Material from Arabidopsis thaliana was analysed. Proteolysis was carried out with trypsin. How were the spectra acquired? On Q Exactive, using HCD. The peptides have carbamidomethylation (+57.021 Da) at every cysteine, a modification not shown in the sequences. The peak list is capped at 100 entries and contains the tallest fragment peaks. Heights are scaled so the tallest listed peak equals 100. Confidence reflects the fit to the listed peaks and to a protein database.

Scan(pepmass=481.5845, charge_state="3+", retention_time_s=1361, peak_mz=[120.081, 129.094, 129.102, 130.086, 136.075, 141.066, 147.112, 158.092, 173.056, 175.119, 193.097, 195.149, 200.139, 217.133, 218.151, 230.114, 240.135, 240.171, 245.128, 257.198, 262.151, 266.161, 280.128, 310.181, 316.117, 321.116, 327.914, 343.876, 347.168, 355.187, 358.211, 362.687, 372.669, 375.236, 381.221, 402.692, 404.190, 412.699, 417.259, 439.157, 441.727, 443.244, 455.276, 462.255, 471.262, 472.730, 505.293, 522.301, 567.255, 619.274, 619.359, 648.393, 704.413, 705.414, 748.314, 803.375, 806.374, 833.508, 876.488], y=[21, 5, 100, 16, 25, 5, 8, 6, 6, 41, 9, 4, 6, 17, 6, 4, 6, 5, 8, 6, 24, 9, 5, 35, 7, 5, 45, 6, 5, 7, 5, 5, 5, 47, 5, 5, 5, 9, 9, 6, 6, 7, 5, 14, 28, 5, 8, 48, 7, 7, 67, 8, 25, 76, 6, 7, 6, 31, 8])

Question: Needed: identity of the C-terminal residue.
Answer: Arginine, R.

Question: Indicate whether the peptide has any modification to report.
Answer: No modification to report.

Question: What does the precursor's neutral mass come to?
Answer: Multiplying (m/z − 1.00728) by 3 gives a neutral mass of 1441.732 Da.

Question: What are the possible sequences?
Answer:
#1 DGEHKKEPFLSR [firm]

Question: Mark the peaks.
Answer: y_1 +R = 175.119 | y_2 +S = 262.151 | y_3 +L = 375.236 | y_4 +F = 522.301 | y_5 +P = 619.359 | y_5(2+) = 310.181 | y_7 +KE = 876.488 | y_9(3+) +HK = 381.221 | y_11(3+) +GE = 443.244 | b_2 +DG = 173.056 | b_4 +EH = 439.157 | b_5 +K = 567.255 | b_7(2+) +KE = 412.699 | y_1-NH3 = 158.092 | y_2-NH3 = 245.128 | y_3-NH3 = 358.211 | b_7-H2O = 806.374 | b_7-NH3(2+) = 404.190 | immonium F = 120.081